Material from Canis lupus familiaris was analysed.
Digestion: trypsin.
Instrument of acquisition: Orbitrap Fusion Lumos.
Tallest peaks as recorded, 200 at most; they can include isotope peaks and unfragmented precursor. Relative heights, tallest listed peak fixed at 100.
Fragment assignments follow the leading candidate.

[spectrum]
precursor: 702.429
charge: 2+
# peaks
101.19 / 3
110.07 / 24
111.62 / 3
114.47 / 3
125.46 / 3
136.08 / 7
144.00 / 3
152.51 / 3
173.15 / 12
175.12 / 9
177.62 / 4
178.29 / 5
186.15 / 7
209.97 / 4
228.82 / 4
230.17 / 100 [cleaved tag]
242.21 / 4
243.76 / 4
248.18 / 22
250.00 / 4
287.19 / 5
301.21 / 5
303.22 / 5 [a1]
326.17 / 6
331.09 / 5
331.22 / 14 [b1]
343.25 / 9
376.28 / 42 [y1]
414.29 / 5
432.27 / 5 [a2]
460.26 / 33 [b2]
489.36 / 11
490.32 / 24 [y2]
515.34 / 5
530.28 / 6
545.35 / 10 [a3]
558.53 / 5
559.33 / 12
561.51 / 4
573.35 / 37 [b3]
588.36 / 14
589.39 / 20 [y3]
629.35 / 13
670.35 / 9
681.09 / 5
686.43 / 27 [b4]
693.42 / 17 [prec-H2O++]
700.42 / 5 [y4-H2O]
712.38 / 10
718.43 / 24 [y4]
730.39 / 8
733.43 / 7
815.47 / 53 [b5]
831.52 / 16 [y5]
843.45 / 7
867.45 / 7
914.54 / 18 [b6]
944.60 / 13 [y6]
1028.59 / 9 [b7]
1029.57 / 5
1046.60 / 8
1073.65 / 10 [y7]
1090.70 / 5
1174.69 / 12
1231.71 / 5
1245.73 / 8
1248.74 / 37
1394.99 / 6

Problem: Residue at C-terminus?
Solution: K = lysine.

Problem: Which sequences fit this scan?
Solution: {"[TMT6plex]-TELLEVNK[TMT6plex]": 0.99}

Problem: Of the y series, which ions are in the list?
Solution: y1, y2, y3, y4, y5, y6 and y7.

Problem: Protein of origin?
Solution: TNFAIP3-interacting protein 1 (TNIP1, A0A8I3MVD6), residues 340 to 347.

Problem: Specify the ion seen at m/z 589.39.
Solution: mz=589.39; ion=y3; description=the last 3 residues (VNK), charge 1+

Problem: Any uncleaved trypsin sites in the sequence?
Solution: It has none.